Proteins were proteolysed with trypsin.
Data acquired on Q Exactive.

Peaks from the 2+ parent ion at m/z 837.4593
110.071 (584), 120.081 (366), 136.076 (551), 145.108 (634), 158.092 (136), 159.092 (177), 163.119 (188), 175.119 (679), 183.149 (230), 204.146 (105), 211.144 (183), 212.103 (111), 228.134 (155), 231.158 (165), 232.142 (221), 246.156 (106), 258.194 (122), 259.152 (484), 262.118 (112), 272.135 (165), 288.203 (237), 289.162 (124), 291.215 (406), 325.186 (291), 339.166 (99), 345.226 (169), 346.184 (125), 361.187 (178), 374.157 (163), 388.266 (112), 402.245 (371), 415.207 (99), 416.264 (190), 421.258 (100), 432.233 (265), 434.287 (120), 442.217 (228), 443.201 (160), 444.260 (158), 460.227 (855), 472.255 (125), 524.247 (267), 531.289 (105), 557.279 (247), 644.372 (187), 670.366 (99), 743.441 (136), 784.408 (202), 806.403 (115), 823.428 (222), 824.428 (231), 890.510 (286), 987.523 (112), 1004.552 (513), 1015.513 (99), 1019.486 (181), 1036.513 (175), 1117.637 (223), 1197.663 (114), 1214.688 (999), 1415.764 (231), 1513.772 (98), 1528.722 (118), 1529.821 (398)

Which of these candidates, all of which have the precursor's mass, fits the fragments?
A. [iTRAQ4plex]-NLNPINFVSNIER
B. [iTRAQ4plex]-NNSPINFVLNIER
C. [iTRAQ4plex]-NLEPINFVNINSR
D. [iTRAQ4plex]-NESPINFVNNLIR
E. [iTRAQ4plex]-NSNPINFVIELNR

[iTRAQ4plex]-NSNPINFVIELNR (E). b and y ions matched: 4 for A, 14 for B, 3 for C, 4 for D and 17 for E.

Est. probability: 0.99
Ion assignments:
y10 1214.688
b3 460.227
y1 175.119
cleaved tag 145.108
y8 1004.552
b1 259.152
y3 402.245
imm(F) 120.081
int NPI 325.186
y7 890.510
a3 432.233
b4 557.279
y12 1415.764
int PI-CO 183.149
b3-H2O 442.217
y9 1117.637
b6 784.408
y5 644.372
int PI 211.144
int NFV 361.187
a1 231.158
y2-NH3 272.135
b3-NH3 443.201
int IN 228.134
y6 743.441
y1-NH3 158.092
b2 346.184
int PINF 472.255
y2 289.162
y10-NH3 1197.663
int NF 262.118
y8-NH3 987.523
int NP 212.103
y4 531.289
b5 670.366